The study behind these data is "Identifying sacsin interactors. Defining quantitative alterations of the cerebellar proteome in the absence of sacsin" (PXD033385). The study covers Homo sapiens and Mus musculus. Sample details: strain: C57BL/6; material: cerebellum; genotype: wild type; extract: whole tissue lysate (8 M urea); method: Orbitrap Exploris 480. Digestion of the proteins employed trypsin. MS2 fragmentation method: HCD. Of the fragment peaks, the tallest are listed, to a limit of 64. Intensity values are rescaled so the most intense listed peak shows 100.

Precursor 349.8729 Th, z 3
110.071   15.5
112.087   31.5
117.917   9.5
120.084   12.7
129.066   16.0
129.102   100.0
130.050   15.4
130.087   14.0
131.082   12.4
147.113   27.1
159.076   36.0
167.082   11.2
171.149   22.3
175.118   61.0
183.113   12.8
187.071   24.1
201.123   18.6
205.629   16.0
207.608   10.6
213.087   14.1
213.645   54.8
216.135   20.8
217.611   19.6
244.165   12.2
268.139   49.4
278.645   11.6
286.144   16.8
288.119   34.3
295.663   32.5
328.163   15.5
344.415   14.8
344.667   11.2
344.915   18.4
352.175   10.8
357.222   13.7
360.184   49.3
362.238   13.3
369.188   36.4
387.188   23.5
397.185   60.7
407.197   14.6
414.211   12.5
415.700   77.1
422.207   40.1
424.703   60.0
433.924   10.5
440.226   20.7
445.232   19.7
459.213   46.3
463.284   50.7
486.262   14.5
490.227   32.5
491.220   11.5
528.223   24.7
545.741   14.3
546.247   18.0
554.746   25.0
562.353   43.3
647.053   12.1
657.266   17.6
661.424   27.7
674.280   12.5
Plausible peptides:
1. TGEVVVTSKK, probability 0.99
Modified residues: none; Elemental formula: C45H82N12O16; Theoretical neutral mass: 1046.5972 Da; Error: -0.3 ppm; Matched intensity: 25%; Neutral mass: 1046.597 Da; Order not fixed by the main ion series: T1-G2, S8-K9
Ion assignments: {"129.102": "y1-H2O", "463.284": "y4", "562.353": "y5", "159.076": "b2", "288.119": "b3", "661.424": "y6", "147.113": "y1", "387.188": "b4", "486.262": "b5", "130.087": "y1-NH3", "362.238": "y3", "131.082": "a2"}